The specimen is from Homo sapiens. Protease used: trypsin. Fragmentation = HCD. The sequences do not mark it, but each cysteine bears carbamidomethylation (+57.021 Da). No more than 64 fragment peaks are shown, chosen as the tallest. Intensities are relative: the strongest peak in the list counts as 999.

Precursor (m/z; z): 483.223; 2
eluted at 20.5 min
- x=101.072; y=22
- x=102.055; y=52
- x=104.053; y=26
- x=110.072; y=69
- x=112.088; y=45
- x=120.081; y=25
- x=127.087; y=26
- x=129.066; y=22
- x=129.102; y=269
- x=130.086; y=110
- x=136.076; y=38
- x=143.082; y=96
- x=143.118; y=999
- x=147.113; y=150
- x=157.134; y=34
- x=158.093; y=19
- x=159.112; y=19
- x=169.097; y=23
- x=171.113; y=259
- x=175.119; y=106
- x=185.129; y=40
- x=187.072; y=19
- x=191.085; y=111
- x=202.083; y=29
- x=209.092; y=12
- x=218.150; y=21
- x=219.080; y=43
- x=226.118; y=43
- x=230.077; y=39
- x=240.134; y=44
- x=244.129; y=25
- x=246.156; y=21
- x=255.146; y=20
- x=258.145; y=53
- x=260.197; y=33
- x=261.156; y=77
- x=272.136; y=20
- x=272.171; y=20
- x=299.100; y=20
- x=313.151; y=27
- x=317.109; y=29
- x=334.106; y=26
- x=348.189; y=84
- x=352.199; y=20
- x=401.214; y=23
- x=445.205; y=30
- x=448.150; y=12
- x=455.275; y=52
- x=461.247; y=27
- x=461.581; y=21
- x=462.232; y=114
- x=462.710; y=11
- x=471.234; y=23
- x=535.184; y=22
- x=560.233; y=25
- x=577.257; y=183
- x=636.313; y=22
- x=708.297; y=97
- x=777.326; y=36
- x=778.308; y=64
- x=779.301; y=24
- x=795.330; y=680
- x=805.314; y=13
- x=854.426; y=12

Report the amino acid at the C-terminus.
Lysine, symbol K.

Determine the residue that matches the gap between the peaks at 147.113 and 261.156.
Gap 114.043: asparagine (N), residue mass 114.043.

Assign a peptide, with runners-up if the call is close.
AVSMDNSNK (prob. 99%)

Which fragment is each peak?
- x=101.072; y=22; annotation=?
- x=102.055; y=52; annotation=?
- x=104.053; y=26; annotation=M immonium
- x=110.072; y=69; annotation=?
- x=112.088; y=45; annotation=?
- x=120.081; y=25; annotation=?
- x=127.087; y=26; annotation=?
- x=129.066; y=22; annotation=?
- x=129.102; y=269; annotation=y1-H2O
- x=130.086; y=110; annotation=y1-NH3
- x=136.076; y=38; annotation=?
- x=143.082; y=96; annotation=?
- x=143.118; y=999; annotation=a2
- x=147.113; y=150; annotation=y1
- x=157.134; y=34; annotation=?
- x=158.093; y=19; annotation=?
- x=159.112; y=19; annotation=?
- x=169.097; y=23; annotation=?
- x=171.113; y=259; annotation=b2
- x=175.119; y=106; annotation=?
- x=185.129; y=40; annotation=?
- x=187.072; y=19; annotation=?
- x=191.085; y=111; annotation=internal-SM-CO
- x=202.083; y=29; annotation=internal-NS
- x=209.092; y=12; annotation=?
- x=218.150; y=21; annotation=?
- x=219.080; y=43; annotation=internal-SM
- x=226.118; y=43; annotation=?
- x=230.077; y=39; annotation=internal-DN
- x=240.134; y=44; annotation=b3-H2O
- x=244.129; y=25; annotation=y2-NH3
- x=246.156; y=21; annotation=?
- x=255.146; y=20; annotation=?
- x=258.145; y=53; annotation=b3
- x=260.197; y=33; annotation=?
- x=261.156; y=77; annotation=y2
- x=272.136; y=20; annotation=?
- x=272.171; y=20; annotation=?
- x=299.100; y=20; annotation=internal-DNS-H2O
- x=313.151; y=27; annotation=?
- x=317.109; y=29; annotation=internal-DNS
- x=334.106; y=26; annotation=internal-SMD
- x=348.189; y=84; annotation=y3
- x=352.199; y=20; annotation=?
- x=401.214; y=23; annotation=?
- x=445.205; y=30; annotation=y4-NH3
- x=448.150; y=12; annotation=internal-SMDN
- x=455.275; y=52; annotation=?
- x=461.247; y=27; annotation=?
- x=461.581; y=21; annotation=?
- x=462.232; y=114; annotation=y4
- x=462.710; y=11; annotation=?
- x=471.234; y=23; annotation=?
- x=535.184; y=22; annotation=?
- x=560.233; y=25; annotation=y5-NH3
- x=577.257; y=183; annotation=y5
- x=636.313; y=22; annotation=?
- x=708.297; y=97; annotation=y6
- x=777.326; y=36; annotation=y7-H2O
- x=778.308; y=64; annotation=y7-NH3
- x=779.301; y=24; annotation=?
- x=795.330; y=680; annotation=y7
- x=805.314; y=13; annotation=?
- x=854.426; y=12; annotation=?

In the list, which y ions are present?
y1, y2, y3, y4, y5, y6 and y7.